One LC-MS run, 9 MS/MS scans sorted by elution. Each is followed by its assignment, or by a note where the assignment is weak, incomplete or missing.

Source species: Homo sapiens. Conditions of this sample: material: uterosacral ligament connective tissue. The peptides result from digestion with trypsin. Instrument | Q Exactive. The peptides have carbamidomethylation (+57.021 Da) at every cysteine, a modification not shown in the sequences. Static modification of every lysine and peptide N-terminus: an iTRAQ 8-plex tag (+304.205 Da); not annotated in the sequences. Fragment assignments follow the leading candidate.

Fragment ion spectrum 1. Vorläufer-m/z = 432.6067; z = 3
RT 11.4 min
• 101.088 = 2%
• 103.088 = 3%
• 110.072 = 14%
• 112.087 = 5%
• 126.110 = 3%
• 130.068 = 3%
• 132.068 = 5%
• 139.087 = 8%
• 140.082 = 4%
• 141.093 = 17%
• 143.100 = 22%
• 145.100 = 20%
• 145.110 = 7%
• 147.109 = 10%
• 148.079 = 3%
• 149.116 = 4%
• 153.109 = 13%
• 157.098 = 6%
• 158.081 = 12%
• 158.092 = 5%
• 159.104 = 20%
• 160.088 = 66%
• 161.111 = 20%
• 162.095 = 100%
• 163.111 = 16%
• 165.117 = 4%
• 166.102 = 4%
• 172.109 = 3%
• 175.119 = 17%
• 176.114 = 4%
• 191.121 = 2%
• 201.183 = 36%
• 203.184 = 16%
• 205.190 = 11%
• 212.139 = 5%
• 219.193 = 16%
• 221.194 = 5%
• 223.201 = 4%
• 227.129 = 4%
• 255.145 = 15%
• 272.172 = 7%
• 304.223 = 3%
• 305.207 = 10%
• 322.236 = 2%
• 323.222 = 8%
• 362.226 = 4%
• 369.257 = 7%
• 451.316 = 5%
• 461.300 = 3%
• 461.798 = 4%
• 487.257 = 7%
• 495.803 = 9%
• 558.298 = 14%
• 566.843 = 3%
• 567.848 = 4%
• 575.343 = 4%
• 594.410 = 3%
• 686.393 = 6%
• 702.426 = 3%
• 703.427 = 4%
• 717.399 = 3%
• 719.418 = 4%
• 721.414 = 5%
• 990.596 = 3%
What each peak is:
R-NH3 immonium	112.087
y1-NH3	158.092
y1	175.119
y2-NH3	255.145
y2	272.172
b1++	369.257
b4++	461.798
y5	487.257
y6	558.298
Candidate: KAGGTPR picked at isotope +1 (0.80)

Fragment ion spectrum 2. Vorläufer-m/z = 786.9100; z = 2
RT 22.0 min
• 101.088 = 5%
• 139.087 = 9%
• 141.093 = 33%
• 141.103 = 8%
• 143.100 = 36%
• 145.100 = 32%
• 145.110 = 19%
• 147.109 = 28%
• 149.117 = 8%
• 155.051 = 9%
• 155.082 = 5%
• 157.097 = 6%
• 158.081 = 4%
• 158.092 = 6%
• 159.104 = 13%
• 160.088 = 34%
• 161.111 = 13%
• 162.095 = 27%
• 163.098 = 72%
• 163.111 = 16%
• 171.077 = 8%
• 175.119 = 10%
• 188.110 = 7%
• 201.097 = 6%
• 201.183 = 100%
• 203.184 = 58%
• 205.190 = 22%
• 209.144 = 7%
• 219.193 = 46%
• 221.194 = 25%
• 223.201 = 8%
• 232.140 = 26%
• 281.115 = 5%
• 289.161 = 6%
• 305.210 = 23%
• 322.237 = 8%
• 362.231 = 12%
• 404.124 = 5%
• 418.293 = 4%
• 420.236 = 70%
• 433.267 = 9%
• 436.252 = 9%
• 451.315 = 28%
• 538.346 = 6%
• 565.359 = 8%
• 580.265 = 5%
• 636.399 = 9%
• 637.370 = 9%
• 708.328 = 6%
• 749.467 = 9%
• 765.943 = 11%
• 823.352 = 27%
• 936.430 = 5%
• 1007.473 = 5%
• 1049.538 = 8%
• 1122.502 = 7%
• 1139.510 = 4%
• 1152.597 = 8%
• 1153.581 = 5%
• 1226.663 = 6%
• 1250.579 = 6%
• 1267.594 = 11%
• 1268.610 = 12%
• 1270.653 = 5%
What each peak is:
tag ion	305.210
b1	420.236
y1	451.315
y2	565.359
b2	580.265
y3	636.399
b3	708.328
b4	823.352
b5	936.430
b6	1007.473
y7	1152.597
Candidate: DCQDIANK picked at isotope +1 (0.75); alternatively DCQDIAN(+0.98)K (0.15)
Deamidation and a 13C precursor both add about 1 Da.
Taxon: Homo sapiens

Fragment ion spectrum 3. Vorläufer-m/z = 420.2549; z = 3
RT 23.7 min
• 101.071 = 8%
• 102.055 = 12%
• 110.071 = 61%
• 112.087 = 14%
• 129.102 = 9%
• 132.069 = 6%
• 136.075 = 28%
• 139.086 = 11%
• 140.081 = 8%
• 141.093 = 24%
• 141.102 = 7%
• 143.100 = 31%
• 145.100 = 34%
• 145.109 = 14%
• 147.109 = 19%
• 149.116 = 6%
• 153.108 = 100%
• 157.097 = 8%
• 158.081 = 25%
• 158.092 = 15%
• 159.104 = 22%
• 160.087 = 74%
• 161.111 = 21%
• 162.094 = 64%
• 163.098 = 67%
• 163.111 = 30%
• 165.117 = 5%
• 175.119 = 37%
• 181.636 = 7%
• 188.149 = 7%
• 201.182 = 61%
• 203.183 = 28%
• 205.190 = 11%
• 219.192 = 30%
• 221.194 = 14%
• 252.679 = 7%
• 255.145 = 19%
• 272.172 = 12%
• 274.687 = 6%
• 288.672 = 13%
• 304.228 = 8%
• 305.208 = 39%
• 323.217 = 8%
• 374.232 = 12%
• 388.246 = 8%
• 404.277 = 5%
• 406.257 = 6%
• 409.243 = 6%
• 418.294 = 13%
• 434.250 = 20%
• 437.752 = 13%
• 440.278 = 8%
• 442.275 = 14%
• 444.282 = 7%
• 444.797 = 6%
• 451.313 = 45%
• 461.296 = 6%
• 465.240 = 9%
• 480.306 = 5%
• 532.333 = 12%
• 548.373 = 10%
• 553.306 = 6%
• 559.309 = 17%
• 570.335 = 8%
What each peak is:
Q immonium	101.071
R-NH3 immonium	112.087
y1-NH3	158.092
y1	175.119
y2-NH3	255.145
y2	272.172
b2++	288.672
b4++	409.243
b5++	437.752
y4	442.275
y5-NH3	553.306
b2-NH3	559.309
y5	570.335
Candidate: RDIQGLPR (0.90)
Error: -2.5 ppm | Matched intensity: 14% | Backbone bonds with an ion: 6 of 7 | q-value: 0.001 | Taxon: Homo sapiens | Peptide ends: one end was not made by the enzyme

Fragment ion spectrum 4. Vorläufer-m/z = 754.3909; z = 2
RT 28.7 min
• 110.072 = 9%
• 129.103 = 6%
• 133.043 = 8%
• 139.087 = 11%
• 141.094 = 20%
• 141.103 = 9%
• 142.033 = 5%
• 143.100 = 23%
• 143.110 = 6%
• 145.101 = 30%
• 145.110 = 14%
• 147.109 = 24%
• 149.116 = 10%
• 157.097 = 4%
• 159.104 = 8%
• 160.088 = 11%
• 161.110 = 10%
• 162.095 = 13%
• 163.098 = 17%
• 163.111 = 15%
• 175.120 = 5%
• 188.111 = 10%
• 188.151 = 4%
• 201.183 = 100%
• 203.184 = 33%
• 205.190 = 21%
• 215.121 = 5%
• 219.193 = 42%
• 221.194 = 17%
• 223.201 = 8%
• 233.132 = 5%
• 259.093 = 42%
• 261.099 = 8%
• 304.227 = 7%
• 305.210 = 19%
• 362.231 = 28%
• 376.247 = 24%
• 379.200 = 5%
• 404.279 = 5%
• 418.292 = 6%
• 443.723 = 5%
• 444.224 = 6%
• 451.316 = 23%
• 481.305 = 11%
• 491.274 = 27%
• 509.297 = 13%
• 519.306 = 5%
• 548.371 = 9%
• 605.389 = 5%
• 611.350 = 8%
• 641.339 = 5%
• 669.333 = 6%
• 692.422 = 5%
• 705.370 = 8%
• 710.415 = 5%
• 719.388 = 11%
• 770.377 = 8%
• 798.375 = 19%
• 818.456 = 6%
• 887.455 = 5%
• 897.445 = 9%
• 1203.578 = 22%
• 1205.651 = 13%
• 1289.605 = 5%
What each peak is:
C(cam) immonium	133.043
tag ion	305.210
b1	362.231
y1	451.316
a2	481.305
b2	509.297
y2	611.350
a3	641.339
b3	669.333
y3	710.415
a4	770.377
b4	798.375
b5	897.445
Candidate: GFCEVCK (0.85)
Error: -7.4 ppm | Matched intensity: 18% | Backbone bonds with an ion: 6 of 6 | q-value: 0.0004 | Taxon: Homo sapiens | Peptide ends: one end was not made by the enzyme

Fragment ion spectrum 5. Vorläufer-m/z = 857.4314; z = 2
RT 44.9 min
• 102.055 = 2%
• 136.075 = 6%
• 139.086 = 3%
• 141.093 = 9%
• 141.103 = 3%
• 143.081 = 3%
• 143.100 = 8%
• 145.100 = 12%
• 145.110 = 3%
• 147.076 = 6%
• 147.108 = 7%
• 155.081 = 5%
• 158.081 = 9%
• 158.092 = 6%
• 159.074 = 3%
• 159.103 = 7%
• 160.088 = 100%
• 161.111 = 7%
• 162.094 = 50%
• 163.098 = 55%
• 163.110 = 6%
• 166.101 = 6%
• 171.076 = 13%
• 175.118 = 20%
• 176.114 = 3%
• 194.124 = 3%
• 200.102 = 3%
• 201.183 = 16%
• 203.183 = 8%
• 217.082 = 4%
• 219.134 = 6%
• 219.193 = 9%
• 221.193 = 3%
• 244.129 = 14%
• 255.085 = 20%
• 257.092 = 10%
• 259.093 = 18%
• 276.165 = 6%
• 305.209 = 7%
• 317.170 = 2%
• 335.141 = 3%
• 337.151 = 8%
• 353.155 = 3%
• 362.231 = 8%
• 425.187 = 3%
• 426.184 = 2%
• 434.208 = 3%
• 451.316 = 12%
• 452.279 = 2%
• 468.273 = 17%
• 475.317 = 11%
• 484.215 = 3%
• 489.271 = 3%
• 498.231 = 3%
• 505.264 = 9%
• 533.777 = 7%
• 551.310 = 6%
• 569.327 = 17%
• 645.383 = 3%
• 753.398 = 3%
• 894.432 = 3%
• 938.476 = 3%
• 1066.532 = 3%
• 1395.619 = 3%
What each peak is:
E immonium	102.055
Y immonium	136.075
y2	219.134
tag ion	305.209
b1	468.273
b2-H2O	551.310
b2	569.327
b4	753.398
b6	938.476
b8	1066.532
Candidate: YTPSGQAGAAASESL (0.80)

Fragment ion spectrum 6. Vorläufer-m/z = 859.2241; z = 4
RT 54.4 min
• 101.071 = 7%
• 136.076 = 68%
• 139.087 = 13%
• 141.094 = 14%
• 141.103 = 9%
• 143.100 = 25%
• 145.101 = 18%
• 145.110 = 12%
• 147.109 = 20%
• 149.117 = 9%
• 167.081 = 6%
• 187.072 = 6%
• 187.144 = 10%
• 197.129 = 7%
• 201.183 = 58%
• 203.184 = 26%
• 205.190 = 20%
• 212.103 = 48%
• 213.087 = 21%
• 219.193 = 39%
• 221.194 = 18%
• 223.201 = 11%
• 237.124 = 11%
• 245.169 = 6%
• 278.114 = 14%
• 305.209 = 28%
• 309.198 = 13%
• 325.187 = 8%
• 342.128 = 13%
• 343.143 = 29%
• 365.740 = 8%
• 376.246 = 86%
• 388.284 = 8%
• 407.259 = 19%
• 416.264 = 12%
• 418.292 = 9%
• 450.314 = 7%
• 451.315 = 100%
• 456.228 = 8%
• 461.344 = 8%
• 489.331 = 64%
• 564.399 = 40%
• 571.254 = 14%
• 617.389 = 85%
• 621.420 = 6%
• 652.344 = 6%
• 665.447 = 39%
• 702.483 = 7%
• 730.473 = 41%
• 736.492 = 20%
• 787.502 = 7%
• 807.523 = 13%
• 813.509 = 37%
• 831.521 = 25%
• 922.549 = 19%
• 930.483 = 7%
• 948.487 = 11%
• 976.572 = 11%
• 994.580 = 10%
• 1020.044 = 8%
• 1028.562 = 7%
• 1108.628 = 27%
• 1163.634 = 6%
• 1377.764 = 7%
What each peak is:
Q immonium	101.071
Y immonium	136.076
int. DA	187.072
int. NP	212.103
int. PD	213.087
int. YN	278.114
tag ion	305.209
int. PDE	342.128
int. PNM	343.143
b1	376.246
y1	451.315
int. PNMI	456.228
a2	461.344
b2	489.331
y2	564.399
int. PNMID	571.254
b3	617.389
y3	665.447
a4	702.483
b4	730.473
y4	736.492
y5	807.523
b5-H2O	813.509
b5	831.521
y6	922.549
int. PDESSK	948.487
b6-H2O	976.572
b6	994.580
b13-NH3++	1020.044
b13++	1028.562
b7	1108.628
y10	1377.764
Candidate: AIQLTYNPDESSKPNMIDAATLK picked at isotope +1 (0.98)
Matched intensity: 67% | Backbone bonds with an ion: 14 of 22 | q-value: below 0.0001 | Taxon: Homo sapiens

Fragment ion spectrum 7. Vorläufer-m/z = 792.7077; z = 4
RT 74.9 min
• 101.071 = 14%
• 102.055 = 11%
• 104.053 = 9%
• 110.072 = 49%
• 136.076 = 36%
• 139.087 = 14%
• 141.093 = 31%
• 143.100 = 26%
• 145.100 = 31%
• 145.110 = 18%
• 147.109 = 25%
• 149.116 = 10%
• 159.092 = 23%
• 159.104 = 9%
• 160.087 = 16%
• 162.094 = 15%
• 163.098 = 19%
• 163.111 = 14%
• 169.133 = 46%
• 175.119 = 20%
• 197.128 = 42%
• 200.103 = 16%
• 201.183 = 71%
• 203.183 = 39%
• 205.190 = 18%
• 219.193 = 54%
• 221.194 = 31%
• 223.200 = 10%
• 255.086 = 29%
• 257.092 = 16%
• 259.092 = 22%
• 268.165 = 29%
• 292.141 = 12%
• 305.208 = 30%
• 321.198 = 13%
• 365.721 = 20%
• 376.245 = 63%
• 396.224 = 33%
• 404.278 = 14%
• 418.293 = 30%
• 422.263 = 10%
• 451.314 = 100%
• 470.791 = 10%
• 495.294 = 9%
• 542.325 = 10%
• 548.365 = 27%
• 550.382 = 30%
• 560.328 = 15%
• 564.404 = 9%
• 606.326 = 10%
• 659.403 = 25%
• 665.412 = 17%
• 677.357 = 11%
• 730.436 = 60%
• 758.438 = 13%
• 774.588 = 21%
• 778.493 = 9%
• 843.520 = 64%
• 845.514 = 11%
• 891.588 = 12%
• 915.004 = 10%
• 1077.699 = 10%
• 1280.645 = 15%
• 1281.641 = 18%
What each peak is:
Q immonium	101.071
H immonium	110.072
int. PVA	268.165
int. PGH	292.141
tag ion	305.208
b1	376.245
int. PVAQ	396.224
y1	451.314
b3-H2O	542.325
y2	550.382
b3	560.328
b4	659.403
y3	665.412
b5	730.436
y11++	758.438
y4	778.493
b6	843.520
y5	891.588
y14++	915.004
y7	1077.699
Candidate: APSVALPVAQVPTDPGHFSVLLDVK picked at isotope +2 (0.98)
Matched intensity: 39% | Backbone bonds with an ion: 13 of 24 | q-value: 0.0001 | Taxon: Homo sapiens

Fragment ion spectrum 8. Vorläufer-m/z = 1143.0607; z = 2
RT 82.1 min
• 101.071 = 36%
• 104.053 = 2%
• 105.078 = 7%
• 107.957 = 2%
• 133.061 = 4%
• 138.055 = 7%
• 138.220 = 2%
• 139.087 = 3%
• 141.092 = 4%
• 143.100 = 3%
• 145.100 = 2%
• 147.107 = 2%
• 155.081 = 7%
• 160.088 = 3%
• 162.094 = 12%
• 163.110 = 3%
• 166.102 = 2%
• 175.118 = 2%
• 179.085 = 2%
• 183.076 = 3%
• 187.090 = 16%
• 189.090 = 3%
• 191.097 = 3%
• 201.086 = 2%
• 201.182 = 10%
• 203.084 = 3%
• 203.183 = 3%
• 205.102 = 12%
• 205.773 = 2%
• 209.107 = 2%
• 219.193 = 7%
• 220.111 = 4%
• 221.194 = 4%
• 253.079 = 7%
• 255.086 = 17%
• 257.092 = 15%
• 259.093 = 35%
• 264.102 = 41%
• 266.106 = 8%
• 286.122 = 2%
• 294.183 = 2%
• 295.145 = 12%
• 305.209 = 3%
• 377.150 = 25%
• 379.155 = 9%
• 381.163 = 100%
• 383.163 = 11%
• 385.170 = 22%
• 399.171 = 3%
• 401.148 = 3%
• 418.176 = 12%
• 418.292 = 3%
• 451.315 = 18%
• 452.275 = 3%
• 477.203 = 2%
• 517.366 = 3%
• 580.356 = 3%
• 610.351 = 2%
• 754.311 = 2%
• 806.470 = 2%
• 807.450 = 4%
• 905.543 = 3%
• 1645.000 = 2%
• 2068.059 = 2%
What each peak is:
M immonium	104.053
y1	133.061
y2	264.102
y4-NH3	401.148
y4	418.176
b3	610.351
b5	806.470
b6	905.543
Candidate: FSAPVVPSSFN(+0.98)FGGPAPGMN (0.55); alternatively FSAPVVPSSFNFGGPAPGMN picked at isotope +1 (0.05)
Deamidation and a 13C precursor both add about 1 Da.

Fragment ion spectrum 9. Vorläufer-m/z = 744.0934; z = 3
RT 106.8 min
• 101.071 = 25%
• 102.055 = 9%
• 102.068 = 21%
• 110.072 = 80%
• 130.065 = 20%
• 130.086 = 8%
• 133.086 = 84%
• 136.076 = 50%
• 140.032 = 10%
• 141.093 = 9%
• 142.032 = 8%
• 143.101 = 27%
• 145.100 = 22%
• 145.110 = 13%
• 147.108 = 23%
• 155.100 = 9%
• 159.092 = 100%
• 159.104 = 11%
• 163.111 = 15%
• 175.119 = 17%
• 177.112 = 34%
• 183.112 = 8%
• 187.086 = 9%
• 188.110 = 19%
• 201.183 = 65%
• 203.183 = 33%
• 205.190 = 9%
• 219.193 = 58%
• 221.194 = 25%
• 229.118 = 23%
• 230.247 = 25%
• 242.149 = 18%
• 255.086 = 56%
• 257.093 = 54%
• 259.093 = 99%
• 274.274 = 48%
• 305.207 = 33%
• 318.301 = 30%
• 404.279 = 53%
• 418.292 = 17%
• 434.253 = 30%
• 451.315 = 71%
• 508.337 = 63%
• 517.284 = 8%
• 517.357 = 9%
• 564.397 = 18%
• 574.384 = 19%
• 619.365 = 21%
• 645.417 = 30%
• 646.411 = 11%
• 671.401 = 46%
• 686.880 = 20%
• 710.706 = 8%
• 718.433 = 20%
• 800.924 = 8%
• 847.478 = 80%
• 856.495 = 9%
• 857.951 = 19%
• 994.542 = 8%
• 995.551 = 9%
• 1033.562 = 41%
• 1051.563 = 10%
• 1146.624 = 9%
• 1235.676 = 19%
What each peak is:
E immonium	102.055
Y immonium	136.076
W immonium	159.092
b1	404.279
y1	451.315
y2	508.337
b3	619.365
y3	671.401
b4	718.433
b5	847.478
b6	1033.562
Candidate: VTNVEWLLDALYGK picked at isotope +1 (0.99)
Matched intensity: 30% | Backbone bonds with an ion: 8 of 13 | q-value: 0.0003 | Taxon: Homo sapiens